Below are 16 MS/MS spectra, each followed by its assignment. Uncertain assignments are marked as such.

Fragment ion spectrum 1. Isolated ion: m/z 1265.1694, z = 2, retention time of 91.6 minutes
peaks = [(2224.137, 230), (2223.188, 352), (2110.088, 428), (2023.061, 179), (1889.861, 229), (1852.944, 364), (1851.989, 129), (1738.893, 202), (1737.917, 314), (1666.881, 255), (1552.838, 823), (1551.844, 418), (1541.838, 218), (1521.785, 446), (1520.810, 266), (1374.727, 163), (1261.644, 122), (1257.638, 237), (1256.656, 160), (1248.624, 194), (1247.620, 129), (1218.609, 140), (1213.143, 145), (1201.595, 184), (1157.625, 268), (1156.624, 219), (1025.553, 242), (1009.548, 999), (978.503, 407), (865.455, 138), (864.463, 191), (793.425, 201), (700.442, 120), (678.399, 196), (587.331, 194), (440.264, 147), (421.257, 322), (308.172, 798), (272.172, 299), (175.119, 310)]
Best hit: LH[+57.0215]LSGIDANPNALFPPVEFPAPR
How sure: 0.60
Runners-up: [+57.0215]-LHLSGIDANPNALFPPVEFPAPR (0.15); another sequence or form (0.25)
The peaks do not settle the modification site.
Neutral mass: 2528.324 Da
Annotation for the leading candidate: 175.119 is y1 | 272.172 is y2 | 308.172 is b2 | 421.257 is b3 | 440.264 is y4 | 587.331 is y5 | 678.399 is b6 | 793.425 is b7 | 864.463 is b8 | 978.503 is b9 | 1009.548 is y9 | 1156.624 is y10 | 1157.625 is y10 isotope | 1256.656 is parent-NH3++ | 1520.810 is b14 | 1551.844 is y14

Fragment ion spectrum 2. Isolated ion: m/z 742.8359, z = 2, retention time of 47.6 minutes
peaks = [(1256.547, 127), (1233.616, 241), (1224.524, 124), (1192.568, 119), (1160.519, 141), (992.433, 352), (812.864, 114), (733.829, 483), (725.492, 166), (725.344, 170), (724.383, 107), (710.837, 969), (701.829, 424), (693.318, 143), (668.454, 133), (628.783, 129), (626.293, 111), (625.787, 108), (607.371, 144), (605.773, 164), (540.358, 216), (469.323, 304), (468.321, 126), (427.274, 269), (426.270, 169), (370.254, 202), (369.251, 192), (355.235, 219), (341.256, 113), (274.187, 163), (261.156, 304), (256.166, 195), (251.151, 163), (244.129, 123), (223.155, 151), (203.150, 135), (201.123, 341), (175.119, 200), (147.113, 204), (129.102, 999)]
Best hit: unidentified
Neutral mass: 1483.657 Da

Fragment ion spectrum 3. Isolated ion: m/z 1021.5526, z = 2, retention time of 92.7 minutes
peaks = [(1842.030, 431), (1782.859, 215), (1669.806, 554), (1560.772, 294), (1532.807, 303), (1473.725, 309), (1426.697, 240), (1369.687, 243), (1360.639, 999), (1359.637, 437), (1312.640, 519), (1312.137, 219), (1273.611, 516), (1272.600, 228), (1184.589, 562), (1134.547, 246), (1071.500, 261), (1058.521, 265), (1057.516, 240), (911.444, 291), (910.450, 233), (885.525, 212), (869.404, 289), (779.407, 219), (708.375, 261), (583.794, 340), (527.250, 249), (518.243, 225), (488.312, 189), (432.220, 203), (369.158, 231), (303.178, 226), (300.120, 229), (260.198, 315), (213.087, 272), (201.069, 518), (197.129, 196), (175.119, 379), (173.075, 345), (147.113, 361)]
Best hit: no peptide assigned
Neutral mass: 2041.091 Da

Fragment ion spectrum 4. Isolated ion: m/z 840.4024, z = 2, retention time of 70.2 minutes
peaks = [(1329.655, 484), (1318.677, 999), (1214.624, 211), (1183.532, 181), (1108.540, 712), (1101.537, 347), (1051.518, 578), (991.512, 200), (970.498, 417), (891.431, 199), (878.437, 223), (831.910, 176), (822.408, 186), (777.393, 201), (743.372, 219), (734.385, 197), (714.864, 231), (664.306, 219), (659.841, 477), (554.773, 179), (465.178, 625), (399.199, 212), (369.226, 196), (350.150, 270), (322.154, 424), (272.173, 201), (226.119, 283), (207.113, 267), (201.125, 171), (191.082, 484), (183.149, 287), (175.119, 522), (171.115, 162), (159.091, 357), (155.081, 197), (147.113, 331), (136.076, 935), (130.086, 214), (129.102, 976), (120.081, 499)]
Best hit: YWDLMNLSEKHDK selected as M+1
How sure: 0.99
Formula: C75H111N19O23S; Bond coverage: 7 of 12; Neutral mass: 1678.790 Da (M+1 peak)
Annotation: 129.102 is y1-H2O | 130.086 is y1-NH3 | 136.076 is imm Y | 147.113 is y1 | 159.091 is imm W | 322.154 is a2 | 350.150 is b2 | 399.199 is y3 | 465.178 is b3 | 743.372 is y6 | 970.498 is y8 | 1101.537 is y9 | 1214.624 is y10 | 1329.655 is y11

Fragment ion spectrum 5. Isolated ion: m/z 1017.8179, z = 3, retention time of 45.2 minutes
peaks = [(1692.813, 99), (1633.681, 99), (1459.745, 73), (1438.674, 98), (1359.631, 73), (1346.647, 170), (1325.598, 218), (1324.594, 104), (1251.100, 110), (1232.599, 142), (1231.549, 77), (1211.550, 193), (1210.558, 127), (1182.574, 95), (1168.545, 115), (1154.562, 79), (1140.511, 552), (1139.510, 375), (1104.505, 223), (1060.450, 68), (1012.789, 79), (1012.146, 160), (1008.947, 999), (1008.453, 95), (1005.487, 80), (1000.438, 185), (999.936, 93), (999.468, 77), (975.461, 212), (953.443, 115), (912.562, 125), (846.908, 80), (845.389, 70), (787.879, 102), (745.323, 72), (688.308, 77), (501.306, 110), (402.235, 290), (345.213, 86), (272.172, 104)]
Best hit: NSSYVHGGVDASGKPQEAVYGQNDIHH[+57.0215]K
How sure: 0.15
Runners-up: NSSYVHGGVDASGKPQEAVYGQNDIH[+57.0215]HK (0.15); another sequence or form (0.70)
The peaks do not settle the modification site.
Neutral mass: 3050.432 Da
Annotation for the leading candidate: 688.308 is b6 | 745.323 is b7 | 846.908 is y14++ | 1005.487 is y8 | 1012.146 is parent-NH3+++ | 1168.545 is y9 | 1182.574 is y22++ | 1231.549 is b13 | 1251.100 is y23++ | 1359.631 is b14 | 1438.674 is b15-H2O | 1692.813 is y14

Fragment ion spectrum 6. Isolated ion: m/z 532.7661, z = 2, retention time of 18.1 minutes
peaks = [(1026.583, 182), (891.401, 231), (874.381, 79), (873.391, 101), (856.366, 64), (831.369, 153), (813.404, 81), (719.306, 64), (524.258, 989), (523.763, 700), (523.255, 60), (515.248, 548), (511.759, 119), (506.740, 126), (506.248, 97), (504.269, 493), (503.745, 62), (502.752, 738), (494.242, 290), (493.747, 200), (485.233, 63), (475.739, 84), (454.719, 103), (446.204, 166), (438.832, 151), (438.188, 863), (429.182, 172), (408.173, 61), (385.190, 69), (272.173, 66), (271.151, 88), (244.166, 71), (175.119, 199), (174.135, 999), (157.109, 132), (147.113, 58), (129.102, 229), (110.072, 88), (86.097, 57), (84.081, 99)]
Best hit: RNQKPEVR and a calcium ion in place of two protons (+37.947 Da), position not fixed by the fragments
How sure: 0.40
Runners-up: another sequence or form (0.60)
Neutral mass: 1063.518 Da
Annotation: 84.081 is imm K-NH3 | 157.109 is y1-H2O | 175.119 is y1 | 271.151 is b2 | 446.204 is y7-NH3++ | 454.719 is y7++ | 523.763 is parent-H2O++ | 524.258 is parent-NH3++ | 873.391 is b7-NH3 | 891.401 is y7-NH3

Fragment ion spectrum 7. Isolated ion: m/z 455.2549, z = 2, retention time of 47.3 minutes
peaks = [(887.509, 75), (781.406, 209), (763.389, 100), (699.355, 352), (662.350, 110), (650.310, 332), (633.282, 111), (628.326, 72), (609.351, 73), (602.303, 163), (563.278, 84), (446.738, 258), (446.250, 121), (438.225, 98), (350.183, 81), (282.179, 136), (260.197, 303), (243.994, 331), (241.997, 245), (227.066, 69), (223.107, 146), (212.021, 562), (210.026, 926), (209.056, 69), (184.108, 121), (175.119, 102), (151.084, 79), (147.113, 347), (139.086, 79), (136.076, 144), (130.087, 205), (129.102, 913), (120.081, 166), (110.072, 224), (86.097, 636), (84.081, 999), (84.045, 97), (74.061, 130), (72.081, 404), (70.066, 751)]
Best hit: KGDIVDIK plus a sodium ion in place of a proton (+21.982 Da), site not determined
How sure: 0.90
Neutral mass: 908.495 Da
Annotation: 72.081 is imm V | 84.081 is imm K-NH3 | 86.097 is imm L/I | 129.102 is y1-H2O | 130.087 is y1-NH3 | 147.113 is y1 | 260.197 is y2 | 446.250 is parent-H2O++ | 446.738 is parent-NH3++ | 609.351 is y5 | 633.282 is b6-NH3 | 650.310 is b6 | 763.389 is b7 | 781.406 is y7

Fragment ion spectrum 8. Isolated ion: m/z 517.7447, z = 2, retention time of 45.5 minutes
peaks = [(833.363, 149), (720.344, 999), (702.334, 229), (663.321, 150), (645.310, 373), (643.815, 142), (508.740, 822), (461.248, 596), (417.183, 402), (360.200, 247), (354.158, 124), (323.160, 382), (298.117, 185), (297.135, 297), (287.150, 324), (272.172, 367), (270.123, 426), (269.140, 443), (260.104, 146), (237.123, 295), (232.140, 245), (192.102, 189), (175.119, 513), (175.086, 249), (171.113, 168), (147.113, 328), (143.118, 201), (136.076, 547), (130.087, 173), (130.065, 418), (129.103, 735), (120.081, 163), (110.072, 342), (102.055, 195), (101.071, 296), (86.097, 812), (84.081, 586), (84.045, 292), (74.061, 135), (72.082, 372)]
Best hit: QWGW[+15.9949]TQGR
How sure: 0.90
Formula: C46H63N15O13; Mass error: +1.8 ppm; Bond coverage: 6 of 7; Neutral mass: 1033.475 Da
Annotation: 74.061 is imm T | 84.045 is imm Q-NH3 | 101.071 is a1 | 175.119 is y1 | 232.140 is y2 | 260.104 is internal GW[+15.9949] | 287.150 is a2 | 297.135 is b2-H2O | 298.117 is b2-NH3 | 323.160 is y5-H2O++ | 354.158 is b3-H2O | 360.200 is y3 | 461.248 is y4 | 508.740 is parent-H2O++ | 645.310 is y5-H2O | 663.321 is y5 | 702.334 is y6-H2O | 720.344 is y6

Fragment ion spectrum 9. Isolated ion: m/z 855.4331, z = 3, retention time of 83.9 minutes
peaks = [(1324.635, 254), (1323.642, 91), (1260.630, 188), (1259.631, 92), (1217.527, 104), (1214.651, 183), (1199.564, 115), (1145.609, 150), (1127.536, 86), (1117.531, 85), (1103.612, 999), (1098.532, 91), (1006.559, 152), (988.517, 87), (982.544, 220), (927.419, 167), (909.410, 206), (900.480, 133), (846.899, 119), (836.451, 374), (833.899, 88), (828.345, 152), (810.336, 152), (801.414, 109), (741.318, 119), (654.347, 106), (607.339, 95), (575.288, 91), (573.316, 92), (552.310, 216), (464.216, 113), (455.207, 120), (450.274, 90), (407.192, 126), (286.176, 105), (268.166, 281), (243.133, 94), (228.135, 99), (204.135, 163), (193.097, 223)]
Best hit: [+57.0215]-YGGPPPDSVYSGVQPGIGTEVFVGK
How sure: 0.25
Runners-up: YGGPPPD[+57.0215]SVYSGVQPGIGTEVFVGK (0.10); another sequence or form (0.65)
The peaks do not settle the modification site.
Neutral mass: 2563.277 Da
Annotation for the leading candidate: 193.097 is a1 | 204.135 is y2 | 228.135 is internal VQ | 268.166 is internal PGI | 286.176 is y3-NH3 | 407.192 is internal PPPD | 450.274 is y4 | 552.310 is y11++ | 607.339 is y12-H2O++ | 741.318 is b7 | 810.336 is b8-H2O | 828.345 is b8 | 836.451 is y8 | 909.410 is b9-H2O | 927.419 is b9 | 1006.559 is y10 | 1103.612 is y11 | 1214.651 is y12-NH3

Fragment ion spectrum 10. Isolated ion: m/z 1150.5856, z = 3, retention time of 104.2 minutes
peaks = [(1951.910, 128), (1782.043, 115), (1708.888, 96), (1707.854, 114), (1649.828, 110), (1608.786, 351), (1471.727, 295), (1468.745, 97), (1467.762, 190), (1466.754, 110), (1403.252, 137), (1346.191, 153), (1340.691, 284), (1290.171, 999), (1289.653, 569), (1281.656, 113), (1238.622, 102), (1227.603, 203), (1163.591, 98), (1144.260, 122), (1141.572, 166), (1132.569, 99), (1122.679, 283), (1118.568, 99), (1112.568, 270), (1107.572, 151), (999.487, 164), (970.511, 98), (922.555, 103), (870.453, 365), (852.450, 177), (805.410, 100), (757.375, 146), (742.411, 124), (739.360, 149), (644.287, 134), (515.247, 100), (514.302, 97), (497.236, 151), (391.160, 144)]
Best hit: EEGKAEIIPGVLFIDEVHMLDIESFSFLNR selected as M+2
How sure: 0.90
Formula: C157H243N37O48S; Bond coverage: 13 of 29; Neutral mass: 3448.735 Da (M+2 peak)
Annotation: 497.236 is b5-H2O | 514.302 is internal PGVLF | 515.247 is b5 | 644.287 is b6 | 739.360 is b7-H2O | 757.375 is b7 | 852.450 is b8-H2O | 870.453 is b8 | 999.487 is y8 | 1112.568 is y9 | 1144.260 is parent-NH3+++ | 1227.603 is y10 | 1289.653 is b23++ | 1340.691 is y11 | 1346.191 is y23++ | 1471.727 is y12 | 1608.786 is y13 | 1707.854 is y14 | 1951.910 is y16

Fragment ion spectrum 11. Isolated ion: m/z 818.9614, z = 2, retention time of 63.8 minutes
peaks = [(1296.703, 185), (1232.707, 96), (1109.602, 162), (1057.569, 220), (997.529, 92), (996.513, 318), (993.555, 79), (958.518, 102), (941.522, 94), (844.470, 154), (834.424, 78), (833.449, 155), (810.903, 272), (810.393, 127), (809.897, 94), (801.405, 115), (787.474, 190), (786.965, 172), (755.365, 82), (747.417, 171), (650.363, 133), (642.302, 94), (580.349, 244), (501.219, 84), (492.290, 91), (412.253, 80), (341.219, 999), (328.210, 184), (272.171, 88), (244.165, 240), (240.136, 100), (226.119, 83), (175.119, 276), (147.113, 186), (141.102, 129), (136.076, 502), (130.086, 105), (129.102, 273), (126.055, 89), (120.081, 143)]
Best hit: not identified
Neutral mass: 1635.908 Da

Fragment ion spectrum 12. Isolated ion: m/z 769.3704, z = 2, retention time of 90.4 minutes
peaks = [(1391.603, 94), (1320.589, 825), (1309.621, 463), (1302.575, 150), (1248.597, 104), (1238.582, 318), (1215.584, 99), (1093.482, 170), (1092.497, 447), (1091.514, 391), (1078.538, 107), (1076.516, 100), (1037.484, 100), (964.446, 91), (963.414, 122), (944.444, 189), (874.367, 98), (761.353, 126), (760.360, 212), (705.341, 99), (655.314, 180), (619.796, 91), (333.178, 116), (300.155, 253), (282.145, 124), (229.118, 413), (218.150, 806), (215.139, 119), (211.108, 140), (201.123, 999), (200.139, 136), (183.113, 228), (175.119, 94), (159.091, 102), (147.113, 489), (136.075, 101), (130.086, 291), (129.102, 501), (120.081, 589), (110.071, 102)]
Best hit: EVAFFNNFLTDAK and a sodium ion in place of a proton (+21.982 Da), position not fixed by the fragments
How sure: 0.90
Neutral mass: 1536.726 Da
Annotation: 120.081 is imm F | 129.102 is y1-H2O | 130.086 is y1-NH3 | 147.113 is y1 | 200.139 is y2-H2O | 201.123 is a2 | 211.108 is b2-H2O | 215.139 is internal LT | 218.150 is y2 | 229.118 is b2 | 282.145 is b3-H2O | 300.155 is b3 | 619.796 is y10++ | 655.314 is y11++ | 760.360 is parent-H2O++ | 944.444 is y8 | 1091.514 is y9 | 1238.582 is y10 | 1302.575 is b11-H2O | 1309.621 is y11 | 1320.589 is b11

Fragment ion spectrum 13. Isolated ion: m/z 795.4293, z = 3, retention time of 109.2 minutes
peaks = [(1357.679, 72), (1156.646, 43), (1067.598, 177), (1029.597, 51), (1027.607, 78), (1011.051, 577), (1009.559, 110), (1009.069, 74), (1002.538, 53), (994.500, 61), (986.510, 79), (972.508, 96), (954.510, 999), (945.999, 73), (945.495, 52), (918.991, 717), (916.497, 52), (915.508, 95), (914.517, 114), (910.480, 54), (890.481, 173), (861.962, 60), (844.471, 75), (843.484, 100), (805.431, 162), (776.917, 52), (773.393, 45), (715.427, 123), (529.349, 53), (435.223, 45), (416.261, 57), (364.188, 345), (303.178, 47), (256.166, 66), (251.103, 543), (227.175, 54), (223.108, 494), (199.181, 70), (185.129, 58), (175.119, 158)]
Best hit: SYIIAGGLGGFGLELAQWLIQR with a sodium ion in place of a proton (+21.982 Da) (unlocalised)
How sure: 0.90
Neutral mass: 2383.266 Da
Annotation: 175.119 is y1 | 185.129 is internal IA | 199.181 is internal II-CO | 223.108 is a2 | 227.175 is internal II | 251.103 is b2 | 303.178 is y2 | 364.188 is b3 | 416.261 is y3 | 435.223 is internal GLE[+21.9819]L | 529.349 is y4 | 715.427 is y5 | 776.917 is y13++ | 805.431 is y14++ | 843.484 is y6 | 861.962 is y15++ | 890.481 is y16++ | 910.480 is y17-NH3++ | 914.517 is y7 | 918.991 is y17++ | 945.999 is y18-NH3++ | 954.510 is y18++ | 1002.538 is y19-NH3++ | 1011.051 is y19++ | 1027.607 is y8 | 1067.598 is y20++ | 1357.679 is b14

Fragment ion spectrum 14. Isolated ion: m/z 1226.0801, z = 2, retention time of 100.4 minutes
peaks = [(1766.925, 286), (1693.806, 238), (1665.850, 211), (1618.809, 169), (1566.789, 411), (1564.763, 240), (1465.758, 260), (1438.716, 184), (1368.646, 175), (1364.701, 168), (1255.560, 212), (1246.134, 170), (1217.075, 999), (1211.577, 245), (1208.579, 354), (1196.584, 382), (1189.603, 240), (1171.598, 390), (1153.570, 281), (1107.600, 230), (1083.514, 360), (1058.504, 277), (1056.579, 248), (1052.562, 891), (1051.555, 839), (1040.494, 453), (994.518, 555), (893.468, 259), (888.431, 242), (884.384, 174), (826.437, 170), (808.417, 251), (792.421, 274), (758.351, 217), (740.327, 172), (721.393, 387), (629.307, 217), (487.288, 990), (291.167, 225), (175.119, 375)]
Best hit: SGVEVLFNELEIPVEEYSFGR plus a potassium ion in place of a proton (+37.956 Da), site not determined
How sure: 0.40
Runners-up: another sequence or form (0.60)
Neutral mass: 2450.146 Da
Annotation: 175.119 is y1 | 629.307 is y5 | 740.327 is y6-H2O | 758.351 is y6 | 884.384 is b8 | 1083.514 is y9 | 1196.584 is y10 | 1217.075 is parent-H2O++ | 1255.560 is b11 | 1368.646 is b12 | 1438.716 is y12 | 1564.763 is b14 | 1693.806 is b15

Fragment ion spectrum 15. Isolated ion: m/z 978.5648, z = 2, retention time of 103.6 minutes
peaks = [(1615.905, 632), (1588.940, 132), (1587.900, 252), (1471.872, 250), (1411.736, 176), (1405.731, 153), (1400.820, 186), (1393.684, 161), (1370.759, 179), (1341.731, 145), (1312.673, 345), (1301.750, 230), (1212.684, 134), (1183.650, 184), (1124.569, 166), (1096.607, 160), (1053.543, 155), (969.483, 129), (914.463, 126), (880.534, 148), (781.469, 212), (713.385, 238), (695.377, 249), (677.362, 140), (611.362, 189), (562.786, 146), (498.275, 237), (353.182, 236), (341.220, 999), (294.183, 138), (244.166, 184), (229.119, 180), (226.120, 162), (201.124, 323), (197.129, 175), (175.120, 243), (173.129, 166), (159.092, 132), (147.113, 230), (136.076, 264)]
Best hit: GLSQVAVTVQALLELAPPK with a sodium ion in place of a proton (+21.982 Da) (unlocalised)
How sure: 0.40
Runners-up: another sequence or form (0.60)
Neutral mass: 1955.115 Da
Annotation: 147.113 is y1 | 244.166 is y2 | 341.220 is y3 | 1301.750 is y12 | 1400.820 is y13 | 1471.872 is y14 | 1615.905 is b16

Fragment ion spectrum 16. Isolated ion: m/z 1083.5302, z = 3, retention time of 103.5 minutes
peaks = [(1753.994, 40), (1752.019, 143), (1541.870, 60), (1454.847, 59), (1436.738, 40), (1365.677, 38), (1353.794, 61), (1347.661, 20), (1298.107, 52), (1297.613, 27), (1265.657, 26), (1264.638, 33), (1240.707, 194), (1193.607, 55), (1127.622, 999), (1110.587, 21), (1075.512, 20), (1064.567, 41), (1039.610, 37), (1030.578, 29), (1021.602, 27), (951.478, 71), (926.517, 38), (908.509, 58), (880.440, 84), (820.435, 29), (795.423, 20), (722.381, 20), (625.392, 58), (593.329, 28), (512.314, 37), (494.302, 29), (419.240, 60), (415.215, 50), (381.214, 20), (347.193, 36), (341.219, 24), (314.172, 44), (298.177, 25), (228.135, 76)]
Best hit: LNLQSVTEQSSLDDFLATAELAGTEFVAEK with a sodium ion in place of a proton (+21.982 Da) (unlocalised)
How sure: 0.40
Runners-up: another sequence or form (0.60)
Neutral mass: 3247.569 Da
Annotation: 228.135 is b2 | 314.172 is internal AEL | 341.219 is b3 | 347.193 is y3 | 593.329 is y5 | 722.381 is y6 | 880.440 is y8 | 951.478 is y9 | 1064.567 is y10 | 1193.607 is y11 | 1264.638 is y12 | 1297.613 is y24++ | 1298.107 is y24++ isotope | 1347.661 is y13-H2O | 1365.677 is y13 | 1436.738 is y14

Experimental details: The sample was obtained from Homo sapiens. Protein cleavage by trypsin. How were the spectra acquired? On Q Exactive HF, using HCD.